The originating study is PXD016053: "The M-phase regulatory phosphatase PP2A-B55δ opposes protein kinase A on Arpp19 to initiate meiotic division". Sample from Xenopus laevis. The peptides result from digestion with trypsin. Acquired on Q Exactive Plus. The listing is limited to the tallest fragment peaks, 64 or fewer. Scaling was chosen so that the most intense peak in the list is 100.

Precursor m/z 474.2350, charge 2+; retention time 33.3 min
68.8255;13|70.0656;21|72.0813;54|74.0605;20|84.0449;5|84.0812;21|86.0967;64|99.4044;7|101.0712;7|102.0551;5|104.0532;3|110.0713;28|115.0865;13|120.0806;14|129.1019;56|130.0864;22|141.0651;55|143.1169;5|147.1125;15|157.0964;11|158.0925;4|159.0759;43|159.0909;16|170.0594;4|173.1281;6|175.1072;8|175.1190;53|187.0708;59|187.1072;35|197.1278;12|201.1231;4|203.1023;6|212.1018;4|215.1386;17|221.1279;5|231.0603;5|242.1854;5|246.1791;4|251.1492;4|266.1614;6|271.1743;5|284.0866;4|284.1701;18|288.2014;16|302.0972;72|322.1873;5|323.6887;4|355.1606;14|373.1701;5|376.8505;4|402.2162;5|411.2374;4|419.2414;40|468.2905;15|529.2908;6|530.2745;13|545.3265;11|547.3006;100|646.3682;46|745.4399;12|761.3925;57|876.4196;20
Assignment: ADDVQMIR
ID confidence: 99%
Modified residues: none
Chemical formula: C38H66N12O14S
Theoretical neutral mass: 946.4542 Da
Error: +1.3 ppm
Observed mass: 946.455 Da
Order not shown by the fragments: none
Identified fragments: 72.0813 imm V, 84.0449 imm Q-NH3, 86.0967 imm L/I, 101.0712 imm Q, 104.0532 imm M, 158.0925 y1-NH3, 159.0759 a2, 175.1190 y1, 187.0708 b2, 231.0603 internal DD, 271.1743 y2-NH3, 284.0866 b3-H2O, 288.2014 y2, 302.0972 b3, 323.6887 y5 2+, 402.2162 y3-NH3, 419.2414 y3, 529.2908 y4-H2O, 530.2745 y4-NH3, 547.3006 y4, 646.3682 y5, 761.3925 y6, 876.4196 y7